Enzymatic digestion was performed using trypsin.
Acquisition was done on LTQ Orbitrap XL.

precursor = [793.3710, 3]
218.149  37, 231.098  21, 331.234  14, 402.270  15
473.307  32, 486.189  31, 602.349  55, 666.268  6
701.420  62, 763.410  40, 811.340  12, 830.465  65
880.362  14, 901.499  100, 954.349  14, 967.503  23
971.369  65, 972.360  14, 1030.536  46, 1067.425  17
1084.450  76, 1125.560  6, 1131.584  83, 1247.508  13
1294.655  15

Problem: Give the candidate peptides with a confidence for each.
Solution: QVMHEADC[Carbamidomethyl]LYTEAEVEAAIAK
ID confidence: very strong

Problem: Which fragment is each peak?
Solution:
- 218.149: y2
- 331.234: y3
- 402.270: y4
- 473.307: y5
- 602.349: y6
- 701.420: y7
- 830.465: y8
- 901.499: y9
- 1030.536: y10
- 1131.584: y11
- 1294.655: y12
- 811.340: b7
- 971.369: b8
- 486.189: b8^2
- 1084.450: b9
- 1247.508: b10
- 954.349: b8-NH3
- 1067.425: b9-NH3
- 666.268: b11-NH3^2
- 880.362: b15-NH3^2
- 231.098: TE internal